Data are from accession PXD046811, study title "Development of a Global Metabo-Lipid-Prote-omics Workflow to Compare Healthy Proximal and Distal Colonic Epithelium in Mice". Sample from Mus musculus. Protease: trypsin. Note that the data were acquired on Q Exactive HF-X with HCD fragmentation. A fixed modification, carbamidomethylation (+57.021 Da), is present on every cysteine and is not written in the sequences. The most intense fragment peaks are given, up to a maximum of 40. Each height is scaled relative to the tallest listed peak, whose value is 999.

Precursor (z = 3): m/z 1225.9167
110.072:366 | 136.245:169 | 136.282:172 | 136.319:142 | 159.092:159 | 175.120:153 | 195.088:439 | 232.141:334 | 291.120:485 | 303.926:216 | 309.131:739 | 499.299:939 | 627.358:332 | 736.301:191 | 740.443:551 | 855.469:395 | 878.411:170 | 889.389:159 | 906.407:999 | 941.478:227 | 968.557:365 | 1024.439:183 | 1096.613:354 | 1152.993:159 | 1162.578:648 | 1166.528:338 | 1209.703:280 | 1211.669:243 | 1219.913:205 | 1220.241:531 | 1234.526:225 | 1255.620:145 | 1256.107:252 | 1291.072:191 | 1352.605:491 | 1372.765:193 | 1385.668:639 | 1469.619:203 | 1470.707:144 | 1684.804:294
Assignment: HGNPNSEGLPYWPVMDHDEQYLQLDIQPAVGR
Assignment confidence: confident, 99%
Formula: C163H239N45O51S; Mass error: +1.9 ppm; Intensity explained: 81%; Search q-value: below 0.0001; Organism: Mus musculus; Observed mass: 3674.728 Da; Residues whose order the peaks leave open: H1-G2, P4-E7, G8-L9, P10-Y11, P13-D16, H17-Q20, P28-V30
Explained peaks:
mz,ion
110.072,immonium H
159.092,immonium W
175.120,y1
195.088,b2
232.141,y2
291.120,b3-H2O
309.131,b3
499.299,y5
627.358,y6
736.301,b7
740.443,y7
855.469,y8
878.411,a9
889.389,b9-NH3
906.407,b9
941.478,y16++
968.557,y9
1096.613,y10
1162.578,y20++
1166.528,b11
1209.703,y11
1219.913,parent-H2O+++
1220.241,parent-NH3+++
1255.620,y21++
1352.605,b12
1372.765,y12
1385.668,y23++